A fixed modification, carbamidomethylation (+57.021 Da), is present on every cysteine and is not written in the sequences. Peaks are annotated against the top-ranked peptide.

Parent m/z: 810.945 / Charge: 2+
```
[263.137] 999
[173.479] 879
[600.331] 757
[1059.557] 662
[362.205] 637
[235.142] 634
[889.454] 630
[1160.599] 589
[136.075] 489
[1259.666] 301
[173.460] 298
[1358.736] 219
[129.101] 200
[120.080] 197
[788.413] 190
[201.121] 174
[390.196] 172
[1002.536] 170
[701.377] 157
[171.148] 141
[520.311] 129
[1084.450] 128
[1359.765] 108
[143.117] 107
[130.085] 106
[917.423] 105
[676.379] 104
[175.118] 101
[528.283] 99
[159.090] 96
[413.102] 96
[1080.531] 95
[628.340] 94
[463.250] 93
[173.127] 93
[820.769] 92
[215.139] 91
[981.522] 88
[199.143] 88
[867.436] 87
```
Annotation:
ion	m/z
y4	390.196
y6 +PL	600.331
y7 +T	701.377
y8 +S	788.413
y9 +T	889.454
y10 +I	1002.536
y11 +G	1059.557
y12 +T	1160.599
y13 +V	1259.666
y14 +V	1358.736
b2 +YV	263.137
b3 +V	362.205
y1-H2O	129.101
y1-NH3	130.085
a2	235.142
internal VV-CO	171.148
internal VT-CO	173.127
internal VV	199.143
internal VT	201.121
internal IT	215.139
Y immonium	136.075
Candidate sequences: {"YVVVTGITSTPLGEGK": "almost certain, 99%"}
Modifications: none | Calculated monoisotopic mass: 1619.8770 Da | Share of listed intensity explained: 71% | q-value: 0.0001 | Neutral mass: 1619.875 Da | Order not fixed by the main ion series: Y1-V2, P11-L12, G13-K16

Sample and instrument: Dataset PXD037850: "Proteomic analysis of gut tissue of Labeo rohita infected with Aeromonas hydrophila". Species sampled: Labeo rohita. Experimental condition: material: intestine tissue; treatment: vehicle (PBS injection); time: 48 hours post infection. Digestion protease: trypsin. Fragment spectra were generated by HCD and measured on Orbitrap Fusion.